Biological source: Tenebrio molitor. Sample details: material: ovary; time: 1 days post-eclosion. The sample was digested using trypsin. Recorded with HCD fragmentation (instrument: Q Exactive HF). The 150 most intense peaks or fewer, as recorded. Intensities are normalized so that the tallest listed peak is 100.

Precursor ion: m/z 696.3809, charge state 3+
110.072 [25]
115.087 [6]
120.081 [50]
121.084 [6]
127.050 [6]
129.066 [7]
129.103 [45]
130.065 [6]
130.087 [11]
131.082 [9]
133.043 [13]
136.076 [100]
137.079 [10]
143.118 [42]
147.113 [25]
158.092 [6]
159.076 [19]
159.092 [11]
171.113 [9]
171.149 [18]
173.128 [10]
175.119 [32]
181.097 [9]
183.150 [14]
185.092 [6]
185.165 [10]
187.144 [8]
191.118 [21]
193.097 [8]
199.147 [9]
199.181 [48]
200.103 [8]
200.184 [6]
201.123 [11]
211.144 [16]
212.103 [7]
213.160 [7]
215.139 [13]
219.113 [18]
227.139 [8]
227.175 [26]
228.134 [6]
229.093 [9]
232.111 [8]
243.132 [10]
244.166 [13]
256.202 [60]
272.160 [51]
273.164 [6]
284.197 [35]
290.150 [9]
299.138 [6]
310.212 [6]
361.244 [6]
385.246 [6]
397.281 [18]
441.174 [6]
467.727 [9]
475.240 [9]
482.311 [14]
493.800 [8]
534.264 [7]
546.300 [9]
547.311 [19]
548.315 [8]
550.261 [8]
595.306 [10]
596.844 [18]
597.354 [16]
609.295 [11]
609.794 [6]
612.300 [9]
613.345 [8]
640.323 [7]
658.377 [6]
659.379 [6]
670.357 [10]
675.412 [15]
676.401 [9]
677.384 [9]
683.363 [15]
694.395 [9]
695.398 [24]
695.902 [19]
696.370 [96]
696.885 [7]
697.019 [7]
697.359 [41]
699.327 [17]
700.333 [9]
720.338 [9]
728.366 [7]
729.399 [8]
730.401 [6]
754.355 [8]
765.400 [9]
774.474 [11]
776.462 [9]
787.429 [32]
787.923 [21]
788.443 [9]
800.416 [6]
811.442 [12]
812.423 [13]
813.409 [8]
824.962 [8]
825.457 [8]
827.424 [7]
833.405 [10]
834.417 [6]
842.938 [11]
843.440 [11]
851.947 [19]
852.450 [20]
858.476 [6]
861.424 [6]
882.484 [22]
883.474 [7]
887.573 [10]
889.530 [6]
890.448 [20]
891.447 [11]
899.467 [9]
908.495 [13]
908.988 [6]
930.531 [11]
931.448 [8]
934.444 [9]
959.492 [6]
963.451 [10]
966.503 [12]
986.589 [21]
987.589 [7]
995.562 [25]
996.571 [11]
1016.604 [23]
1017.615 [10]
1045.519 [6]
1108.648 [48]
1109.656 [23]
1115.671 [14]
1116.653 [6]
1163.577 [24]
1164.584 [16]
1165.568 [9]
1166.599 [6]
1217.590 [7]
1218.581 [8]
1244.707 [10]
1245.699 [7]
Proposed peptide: TGLLEGGGSAEVELVKGETIK, near certain
Elemental formula: C90H155N23O33; Monoisotopic mass: 2086.1158 Da; Cleavages seen: 14 of 20; Source protein: Pyruvate kinase (GEV33_008774, A0A8J6HG43); Species: Tenebrio molitor; Neutral mass: 2086.121 Da
Fragment matches: 147.113: y1, 361.244: y3, 547.311: y5, 675.412: y6, 774.474: y7, 887.573: y8, 1016.604: y9, 1115.671: y10, 1244.707: y11, 658.377: y12++, 787.429: y16++, 851.947: y17++, 908.495: y18++, 159.076: b2, 272.160: b3, 385.246: b4, 129.103: y1-H2O, 130.087: y1-NH3, 842.938: y17-H2O++, 131.082: a2, 244.166: a3, 273.164: b3 iso1, 548.315: y5 iso1, 843.440: y17-H2O++ iso1, 852.450: y17++ iso1, 1017.615: y9 iso1